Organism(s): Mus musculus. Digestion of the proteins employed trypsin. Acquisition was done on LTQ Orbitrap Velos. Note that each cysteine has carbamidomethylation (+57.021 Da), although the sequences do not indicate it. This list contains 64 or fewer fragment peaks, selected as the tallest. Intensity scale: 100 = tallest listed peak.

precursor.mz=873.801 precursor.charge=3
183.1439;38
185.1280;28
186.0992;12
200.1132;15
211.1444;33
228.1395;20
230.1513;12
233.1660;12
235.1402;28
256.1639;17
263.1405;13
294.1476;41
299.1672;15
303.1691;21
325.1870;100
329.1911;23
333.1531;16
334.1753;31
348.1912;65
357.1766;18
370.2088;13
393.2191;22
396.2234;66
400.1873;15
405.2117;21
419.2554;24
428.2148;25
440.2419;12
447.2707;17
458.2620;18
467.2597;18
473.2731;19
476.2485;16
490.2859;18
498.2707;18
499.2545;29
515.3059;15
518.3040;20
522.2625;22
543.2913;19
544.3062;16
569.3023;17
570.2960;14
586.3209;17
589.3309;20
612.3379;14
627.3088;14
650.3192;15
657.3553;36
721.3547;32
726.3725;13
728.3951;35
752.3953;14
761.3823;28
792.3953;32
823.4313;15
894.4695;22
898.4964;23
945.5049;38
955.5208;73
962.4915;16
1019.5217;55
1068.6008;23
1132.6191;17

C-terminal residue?
Lysine, written K.

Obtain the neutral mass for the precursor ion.
Multiplying (m/z − 1.00728) by 3 gives a neutral mass of 2618.381 Da.

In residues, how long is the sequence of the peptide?
26 residues long.

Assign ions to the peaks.
| m/z | ion |
|---|---|
| 294.1476 | y2 +M(ox)K |
| 393.2191 | y3 +V |
| 522.2625 | y4 +E |
| 650.3192 | y5 +Q |
| 721.3547 | y6 +A |
| 792.3953 | y7 +A |
| 962.4915 | y9 +GL |
| 1019.5217 | y10 +G |
| 1132.6191 | y11 +I |
| 185.1280 | b2 +LA |
| 348.1912 | b3 +Y |
| 518.3040 | b5 +VA |
| 589.3309 | b6 +A |
| 761.3823 | b8 +GD |
| 945.5049 | b10 +LA |
| 230.1513 | y2-64 |
| 458.2620 | y4-64 |
| 586.3209 | y5-64 |
| 657.3553 | y6-64 |
| 728.3951 | y7-64 |
| 898.4964 | y9-64 |
| 955.5208 | y10-64 |
| 1068.6008 | y11-64 |
| 256.1639 | int(LAA) |
| 325.1870 | int(PIN) |
| 333.1531 | int(NAF) |
| 334.1753 | int(AYV) |
| 357.1766 | int(QEV) |
| 396.2234 | int(APIN) |
| 405.2117 | int(AYVA) |
| 428.2148 | int(AQEV) |
| 543.2913 | int(PINAF) |

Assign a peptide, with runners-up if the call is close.
1. LAYVAAGDLAPINAFIGGLAAQEVM(ox)K: 0.99

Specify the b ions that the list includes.
b2, b3, b5, b6, b8 and b10.

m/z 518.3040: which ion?
Ion: b5. m/z: 518.3040. Corresponds to the first 5 residues (LAYVA), charge 1+.

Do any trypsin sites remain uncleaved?
No site was missed.

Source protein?
Ubiquitin-like modifier-activating enzyme 1 (Uba1, Q02053), residues 386 to 411.